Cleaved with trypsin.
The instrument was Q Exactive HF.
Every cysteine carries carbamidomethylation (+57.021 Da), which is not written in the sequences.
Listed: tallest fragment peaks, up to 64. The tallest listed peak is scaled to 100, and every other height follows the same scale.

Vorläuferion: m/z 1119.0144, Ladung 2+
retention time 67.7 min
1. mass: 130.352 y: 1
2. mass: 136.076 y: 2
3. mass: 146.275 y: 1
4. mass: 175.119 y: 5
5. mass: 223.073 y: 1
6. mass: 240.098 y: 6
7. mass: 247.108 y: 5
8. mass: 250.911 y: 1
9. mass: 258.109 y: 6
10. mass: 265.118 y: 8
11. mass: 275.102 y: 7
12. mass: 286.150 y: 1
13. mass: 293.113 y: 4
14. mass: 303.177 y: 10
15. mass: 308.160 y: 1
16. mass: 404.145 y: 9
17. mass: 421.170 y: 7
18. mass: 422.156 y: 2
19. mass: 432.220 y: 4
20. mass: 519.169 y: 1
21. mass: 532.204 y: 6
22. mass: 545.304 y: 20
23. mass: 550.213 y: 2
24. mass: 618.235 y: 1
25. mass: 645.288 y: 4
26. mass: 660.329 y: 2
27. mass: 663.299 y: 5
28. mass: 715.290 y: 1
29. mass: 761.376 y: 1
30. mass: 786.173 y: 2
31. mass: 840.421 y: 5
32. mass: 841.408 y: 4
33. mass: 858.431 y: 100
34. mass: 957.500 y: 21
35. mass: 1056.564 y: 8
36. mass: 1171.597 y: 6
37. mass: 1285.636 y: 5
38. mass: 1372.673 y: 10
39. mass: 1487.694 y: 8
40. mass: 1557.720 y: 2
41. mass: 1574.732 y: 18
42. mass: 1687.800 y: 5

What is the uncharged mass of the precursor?
That works out to 2236.014 Da: (m/z − 1.00728) × 2.

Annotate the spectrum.
175.119 y1
303.177 y2
432.220 y3
545.304 y4
660.329 y5
761.376 y6
858.431 y7
957.500 y8
1056.564 y9
1171.597 y10
1285.636 y11
1372.673 y12
1487.694 y13
1574.732 y14
1687.800 y15
293.113 b2
422.156 b3
550.213 b4
663.299 b5
286.150 y2-17
840.421 y7-18
841.408 y7-17
275.102 b2-18
404.145 b3-18
532.204 b4-18
645.288 b5-18
265.118 a2
240.098 internal-EQ-18
258.109 internal-EQ
421.170 internal-YEQ
136.076 Imm-Y

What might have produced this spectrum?
#1 EYEQLSDSNDVVPTDLEQR: 0.99

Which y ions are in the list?
y1, y2, y3, y4, y5, y6, y7, y8, y9, y10, y11, y12, y13, y14 and y15.

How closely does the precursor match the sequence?
The m/z should be 1119.0139 in theory, so the error is +0.5 ppm.